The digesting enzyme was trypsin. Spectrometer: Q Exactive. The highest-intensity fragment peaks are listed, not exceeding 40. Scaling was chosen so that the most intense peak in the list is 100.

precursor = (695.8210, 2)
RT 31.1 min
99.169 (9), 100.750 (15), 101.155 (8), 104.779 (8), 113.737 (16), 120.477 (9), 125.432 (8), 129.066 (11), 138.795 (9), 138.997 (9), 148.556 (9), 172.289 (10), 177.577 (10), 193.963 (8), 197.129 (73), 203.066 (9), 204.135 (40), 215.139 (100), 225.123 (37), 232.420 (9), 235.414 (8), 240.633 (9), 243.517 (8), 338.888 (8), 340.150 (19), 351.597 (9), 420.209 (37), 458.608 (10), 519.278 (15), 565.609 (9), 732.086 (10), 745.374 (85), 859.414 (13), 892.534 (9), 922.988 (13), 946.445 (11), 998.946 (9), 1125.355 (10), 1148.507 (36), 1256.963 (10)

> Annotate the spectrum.
204.135,y2+ +GK
420.209,y4+ +SE
519.278,y5+ +V
745.374,y7+ +PE
859.414,y8+ +N
946.445,y9+ +S
1148.507,y11+ +DS
225.123,b2-H2O+
340.150,b3-H2O+
215.139,a2+
203.066,int DS

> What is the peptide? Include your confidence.
EIDSSNPEVSEGK
Estimated confidence: almost certain, 99%

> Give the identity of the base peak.
m/z: 215.139 | Ion: a2+ | Description: the first 2 residues (EI), charge 1+, minus CO

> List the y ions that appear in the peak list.
y2, y4, y5, y7, y8, y9 and y11.